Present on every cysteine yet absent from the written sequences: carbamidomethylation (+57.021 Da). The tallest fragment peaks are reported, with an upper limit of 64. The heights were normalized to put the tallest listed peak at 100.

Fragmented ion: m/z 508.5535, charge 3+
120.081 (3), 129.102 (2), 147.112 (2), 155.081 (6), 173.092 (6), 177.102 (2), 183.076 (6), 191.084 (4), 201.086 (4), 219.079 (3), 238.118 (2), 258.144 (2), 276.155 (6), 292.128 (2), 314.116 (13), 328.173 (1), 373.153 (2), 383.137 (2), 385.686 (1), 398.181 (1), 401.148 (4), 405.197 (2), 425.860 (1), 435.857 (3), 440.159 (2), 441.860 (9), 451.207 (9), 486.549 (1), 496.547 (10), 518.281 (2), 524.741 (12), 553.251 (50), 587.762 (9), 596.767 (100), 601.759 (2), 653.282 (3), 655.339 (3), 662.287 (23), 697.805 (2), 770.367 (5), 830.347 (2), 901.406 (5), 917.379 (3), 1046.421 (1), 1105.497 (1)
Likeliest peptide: EAMSGFMDHLEEK
Assignment confidence: confident
Mods: none; Formula: C64H98N16O23S2; Matched intensity: 89%; Backbone bonds with an ion: 12 of 12; Observed mass: 1522.639 Da; Residues whose order the peaks leave open: none
Interpreted peaks:
120.08 → immonium F
129.10 → y1-H2O+
147.11 → y1+
173.09 → a2+
183.08 → b2-H2O+
191.08 → internal-MS-CO
201.09 → b2+
219.08 → internal-MS
258.14 → y2-H2O+
276.16 → y2+
292.13 → internal-SGF
314.12 → b3-H2O+
328.17 → y5++
385.69 → y6++
398.18 → y10+++
401.15 → b4-H2O+
405.20 → y3+
441.86 → y11+++
451.21 → y7++
518.28 → y4+
524.74 → y8++
553.25 → y9++
587.76 → y10-H2O++
596.77 → y10++
653.28 → y11-H2O++
655.34 → y5+
662.29 → y11++
697.81 → y12++
770.37 → y6+
901.41 → y7+
1105.50 → y9+

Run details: Recorded for this sample: run type: standard. Dissociation method: HCD. Material: synthetic peptides.